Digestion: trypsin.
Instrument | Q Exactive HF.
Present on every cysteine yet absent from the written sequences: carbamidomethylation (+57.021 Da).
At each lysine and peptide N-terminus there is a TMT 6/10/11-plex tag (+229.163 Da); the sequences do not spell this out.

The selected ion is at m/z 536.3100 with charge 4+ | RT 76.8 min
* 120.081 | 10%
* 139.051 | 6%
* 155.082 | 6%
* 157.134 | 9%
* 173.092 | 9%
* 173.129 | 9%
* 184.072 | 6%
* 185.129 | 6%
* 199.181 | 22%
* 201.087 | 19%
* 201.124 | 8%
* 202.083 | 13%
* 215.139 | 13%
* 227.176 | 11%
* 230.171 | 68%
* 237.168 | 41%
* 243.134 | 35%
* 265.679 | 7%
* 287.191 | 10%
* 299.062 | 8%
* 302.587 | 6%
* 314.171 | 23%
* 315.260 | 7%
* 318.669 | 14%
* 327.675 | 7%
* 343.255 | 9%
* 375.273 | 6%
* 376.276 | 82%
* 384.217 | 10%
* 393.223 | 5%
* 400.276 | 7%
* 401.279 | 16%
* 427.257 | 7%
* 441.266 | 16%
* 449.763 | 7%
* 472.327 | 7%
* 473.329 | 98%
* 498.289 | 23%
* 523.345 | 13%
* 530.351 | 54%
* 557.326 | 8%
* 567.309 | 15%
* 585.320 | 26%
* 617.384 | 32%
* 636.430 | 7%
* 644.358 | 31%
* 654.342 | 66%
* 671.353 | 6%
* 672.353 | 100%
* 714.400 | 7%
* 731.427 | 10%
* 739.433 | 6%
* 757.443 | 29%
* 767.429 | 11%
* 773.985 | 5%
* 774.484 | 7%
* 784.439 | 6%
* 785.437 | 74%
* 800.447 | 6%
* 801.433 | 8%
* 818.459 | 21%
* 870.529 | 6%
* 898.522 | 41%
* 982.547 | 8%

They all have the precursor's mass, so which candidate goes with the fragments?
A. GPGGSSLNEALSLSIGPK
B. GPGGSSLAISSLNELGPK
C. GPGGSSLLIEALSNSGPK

The answer is GPGGSSLLIEALSNSGPK, option C.

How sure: 99%
Interpreted peaks:
internal PG 155.082
internal AL-CO 157.134
internal EA-CO 173.092
internal SL-CO 173.129
internal SN-H2O 184.072
internal AL 185.129
internal LL-CO 199.181
internal EA 201.087
internal SL 201.124
internal SN 202.083
internal IE-CO 215.139
internal LL 227.176
intact tag 230.171
y2^2+ 237.168
internal IE 243.134
y3^2+ 265.679
b1 287.191
internal IEA 314.171
y1 376.276
internal LIEA 427.257
b3 441.266
y2 473.329
b4 498.289
y3 530.351
a5 557.326
b5-H2O 567.309
b5 585.320
y4 617.384
a6 644.358
b6-H2O 654.342
b6 672.353
y5-NH3 714.400
y5 731.427
a7 757.443
b7-H2O 767.429
b7 785.437
y6-H2O 800.447
y6-NH3 801.433
y6 818.459
a8 870.529
b8 898.522